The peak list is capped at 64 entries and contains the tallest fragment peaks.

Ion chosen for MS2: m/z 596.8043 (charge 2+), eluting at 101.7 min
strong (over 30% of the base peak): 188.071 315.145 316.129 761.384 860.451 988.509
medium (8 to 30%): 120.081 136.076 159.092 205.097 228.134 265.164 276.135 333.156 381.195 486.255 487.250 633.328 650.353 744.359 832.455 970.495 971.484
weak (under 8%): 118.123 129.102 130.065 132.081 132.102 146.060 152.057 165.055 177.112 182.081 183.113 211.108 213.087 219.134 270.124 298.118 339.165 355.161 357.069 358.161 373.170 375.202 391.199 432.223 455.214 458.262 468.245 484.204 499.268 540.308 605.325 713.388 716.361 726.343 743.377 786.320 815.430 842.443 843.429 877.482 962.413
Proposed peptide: KDEIFQVQW - very strong, 99%
PTMs: none
Formula: C56H81N13O16
Theoretical neutral mass: 1191.5924 Da
Bond coverage: 6 of 8
Protein: Histone-binding protein RBBP4 (RBBP4, Q09028)
Residues: 317-325
Taxon: Homo sapiens
Observed mass: 1191.594 Da
Order taken from the database: K1-E3
Fragment assignments:
| m/z | ion |
|---|---|
| 120.081 | immonium F |
| 159.092 | immonium W |
| 205.097 | y1 |
| 228.134 | internal QV |
| 276.135 | internal FQ |
| 315.145 | y2-H2O |
| 316.129 | y2-NH3 |
| 333.156 | y2 |
| 355.161 | b3-H2O |
| 358.161 | internal DEI |
| 373.170 | b3 |
| 375.202 | internal FQV |
| 381.195 | b6 2+ |
| 432.223 | y3 |
| 458.262 | a4 |
| 468.245 | b4-H2O |
| 486.255 | b4 |
| 605.325 | a5 |
| 633.328 | b5 |
| 743.377 | b6-H2O |
| 744.359 | b6-NH3 |
| 761.384 | b6 |
| 832.455 | a7 |
| 842.443 | b7-H2O |
| 843.429 | b7-NH3 |
| 860.451 | b7 |
| 970.495 | b8-H2O |
| 971.484 | b8-NH3 |
| 988.509 | b8 |

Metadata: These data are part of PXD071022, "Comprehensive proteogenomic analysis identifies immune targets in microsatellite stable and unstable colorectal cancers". Origin (species): Homo sapiens. Sample conditions: material: primary tumor tissue (rectum); clinical group: rectum adenocarcinoma; extract: HLA class I peptides (W6/32 immunoprecipitation). The peptides were analyzed without enzymatic digestion. Instrument used: Orbitrap Ascend.